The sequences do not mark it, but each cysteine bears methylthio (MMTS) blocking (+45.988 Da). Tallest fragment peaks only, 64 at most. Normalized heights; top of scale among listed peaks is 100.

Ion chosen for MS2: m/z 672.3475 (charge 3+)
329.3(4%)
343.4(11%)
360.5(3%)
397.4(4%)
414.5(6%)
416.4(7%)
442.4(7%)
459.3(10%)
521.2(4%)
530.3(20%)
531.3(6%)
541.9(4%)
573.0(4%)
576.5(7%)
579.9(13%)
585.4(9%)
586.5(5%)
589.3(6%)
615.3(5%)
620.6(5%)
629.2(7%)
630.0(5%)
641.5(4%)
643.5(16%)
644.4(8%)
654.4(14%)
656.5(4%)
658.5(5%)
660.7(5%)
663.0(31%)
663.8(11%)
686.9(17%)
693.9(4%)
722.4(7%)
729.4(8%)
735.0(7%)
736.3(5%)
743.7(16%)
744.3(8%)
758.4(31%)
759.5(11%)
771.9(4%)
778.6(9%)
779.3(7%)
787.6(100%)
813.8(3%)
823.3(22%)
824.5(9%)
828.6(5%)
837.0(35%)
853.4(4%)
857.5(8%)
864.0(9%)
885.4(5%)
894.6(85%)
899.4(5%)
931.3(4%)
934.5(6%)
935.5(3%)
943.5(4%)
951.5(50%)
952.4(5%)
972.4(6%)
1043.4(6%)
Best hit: INDVSEADKADVDLAVAAAK (firm)
Modified residues: none
Backbone bonds with an ion: 11 of 19
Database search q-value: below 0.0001
Order taken from the database: S5-A7, D8-D11, V16-A17, A18-K20
Ions assigned: y16²⁺ 787.6; y18²⁺ 894.6; y19²⁺ 951.5; y17²⁺ 837.0; y8 758.4; y6 530.3; b13²⁺ 686.9; b14²⁺ 743.7; y7 643.5; b11²⁺ 579.9; y8 iso1 759.5; y5 459.3; b17²⁺ 864.0; y16-H2O²⁺ or b15²⁺ 778.6; b7 729.4; y7 iso1 644.4; y9 857.5; y6 iso1 531.3

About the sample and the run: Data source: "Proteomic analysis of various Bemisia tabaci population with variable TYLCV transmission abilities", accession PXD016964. Material from Bemisia tabaci was analysed. Proteins were subjected to digestion with trypsin. The data come from LTQ Orbitrap Velos. Fragment m/z values are accurate only to about 0.5.